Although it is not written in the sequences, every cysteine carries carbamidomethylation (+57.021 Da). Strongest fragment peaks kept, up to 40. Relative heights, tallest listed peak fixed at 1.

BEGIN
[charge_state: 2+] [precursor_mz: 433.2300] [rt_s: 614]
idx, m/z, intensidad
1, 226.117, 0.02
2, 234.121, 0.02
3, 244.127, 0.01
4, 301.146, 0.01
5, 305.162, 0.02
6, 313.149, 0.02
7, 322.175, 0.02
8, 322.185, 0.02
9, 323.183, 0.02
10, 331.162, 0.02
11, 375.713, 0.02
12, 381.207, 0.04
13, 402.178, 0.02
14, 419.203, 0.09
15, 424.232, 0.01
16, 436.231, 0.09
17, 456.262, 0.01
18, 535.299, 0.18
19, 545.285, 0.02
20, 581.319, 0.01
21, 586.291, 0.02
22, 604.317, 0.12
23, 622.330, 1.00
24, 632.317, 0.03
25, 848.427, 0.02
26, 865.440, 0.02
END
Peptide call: DKSVNFR 99%
PTMs: none
Formula: C37H60N12O12
Calculated monoisotopic mass: 864.4454 Da
Intensity explained: 86%
Cleavages seen: 5 of 6
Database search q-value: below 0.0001
Precursor neutral mass: 864.445 Da
Residues whose order the peaks leave open: F6-R7
Annotation: 322.185 (y2), 436.231 (y3), 535.299 (y4), 622.330 (y5), 375.713 (y6(2+)), 244.127 (b2), 331.162 (b3), 305.162 (y2-17), 419.203 (y3-17), 604.317 (y5-18), 226.117 (b2-18), 313.149 (b3-18), 424.232 (parent-18(2+))

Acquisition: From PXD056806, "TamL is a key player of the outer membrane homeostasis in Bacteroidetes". Sample from Flavobacterium johnsoniae. Digestion of the proteins employed trypsin. Analysis was carried out on timsTOF Pro.